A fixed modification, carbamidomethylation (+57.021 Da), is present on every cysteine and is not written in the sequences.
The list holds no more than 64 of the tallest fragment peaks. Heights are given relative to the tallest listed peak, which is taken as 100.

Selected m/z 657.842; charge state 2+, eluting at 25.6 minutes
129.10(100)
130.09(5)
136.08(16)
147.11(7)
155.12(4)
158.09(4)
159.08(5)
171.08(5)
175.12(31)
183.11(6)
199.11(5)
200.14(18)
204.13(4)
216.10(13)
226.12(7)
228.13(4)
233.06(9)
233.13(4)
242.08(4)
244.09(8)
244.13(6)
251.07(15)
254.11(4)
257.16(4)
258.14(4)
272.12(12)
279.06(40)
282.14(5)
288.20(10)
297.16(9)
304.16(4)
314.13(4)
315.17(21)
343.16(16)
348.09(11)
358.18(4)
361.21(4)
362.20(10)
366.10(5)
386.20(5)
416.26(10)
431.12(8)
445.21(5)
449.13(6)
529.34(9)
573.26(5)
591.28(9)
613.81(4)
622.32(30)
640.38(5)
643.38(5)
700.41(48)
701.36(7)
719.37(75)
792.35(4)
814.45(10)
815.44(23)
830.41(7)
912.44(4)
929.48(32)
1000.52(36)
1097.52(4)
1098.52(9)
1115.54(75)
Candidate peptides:
  AKDANN(+0.98)GNLQLR - 98%
Molecular formula: C53H91N19O20 | Matched intensity: 45% | Cleavages seen: 11 of 11 | Neutral mass: 1313.669 Da | Order not shown by the fragments: none
What each peak is: 158.09 (y1-NH3), 175.12 (y1), 183.11 (b2-NH3), 200.14 (b2), 228.13 (NL internal), 244.13 (KD internal), 288.20 (y2), 297.16 (b3-H2O), 315.17 (b3), 386.20 (b4), 416.26 (y3), 529.34 (y4), 613.81 (y11-NH3 2+), 622.32 (y11 2+), 643.38 (y5), 700.41 (y6), 815.44 (y7), 929.48 (y8), 1000.52 (y9), 1098.52 (y10-NH3), 1115.54 (y10)

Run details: Sample origin: Homo sapiens. Sample conditions: clinical group: histologically normal; time: adult; material: B cells; extract: SDS-PAGE gel protein fractionation; method: gel fractionation, LTQ Orbitrap Elite; fraction: 14. Protein digestion was performed with trypsin. These are HCD spectra.